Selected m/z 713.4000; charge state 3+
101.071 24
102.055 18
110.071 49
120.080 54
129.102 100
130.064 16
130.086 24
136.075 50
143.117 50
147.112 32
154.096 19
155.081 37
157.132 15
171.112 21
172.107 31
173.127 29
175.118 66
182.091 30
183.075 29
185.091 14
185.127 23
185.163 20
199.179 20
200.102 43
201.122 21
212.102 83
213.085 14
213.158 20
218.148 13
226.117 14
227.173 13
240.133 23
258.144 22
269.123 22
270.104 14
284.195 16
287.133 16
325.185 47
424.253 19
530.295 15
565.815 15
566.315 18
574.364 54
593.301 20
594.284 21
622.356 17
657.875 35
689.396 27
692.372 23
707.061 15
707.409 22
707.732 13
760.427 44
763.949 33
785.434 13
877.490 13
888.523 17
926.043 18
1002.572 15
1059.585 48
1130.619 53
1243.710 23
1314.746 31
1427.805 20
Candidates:
#1 QASPNIVIALAGNKADLASKR selected as M+1, probability 90%
PTMs: none | Calculated monoisotopic mass: 2136.2015 Da | Share of listed intensity explained: 60% | From protein: Ras-related protein Rab-5C (RAB5C, P51148) | Location: 122-142 | Taxon: Homo sapiens | Residues the ladder does not order: Q1-A2, P4-I6, V7-I8, L17-K20
Interpreted peaks:
a1 101.071
IA-CO internal 157.132
a2 172.107
y1 175.118
b2-H2O 182.091
b2-NH3 183.075
SP internal 185.091
IA internal 185.127
IV-CO internal 185.163
b2 200.102
PN internal 212.102
IV internal 213.158
b3-H2O 269.123
b3-NH3 270.104
VIA internal 284.195
b3 287.133
PNI internal 325.185
PNIV internal 424.253
y10++ 530.295
y11++ 565.815
y11++ isotope 566.315
y5 574.364
b6-H2O 593.301
b6-NH3 594.284
y12++ 622.356
y13++ 657.875
y6 689.396
b7-H2O 692.372
p-H2O+++ 707.061
y7 760.427
y15++ 763.949
y8 888.523
y18++ 926.043
y9 1002.572
y10 1059.585
y11 1130.619
y12 1243.710
y13 1314.746

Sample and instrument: Sample source (organism): Homo sapiens. Experimental condition: material: peripheral blood mononuclear cells; treatment: untreated control; extract: cytoplasmic proteins; method: LC-MS/MS, Q Exactive. Proteolysis: trypsin. For these spectra the fragmentation method was HCD.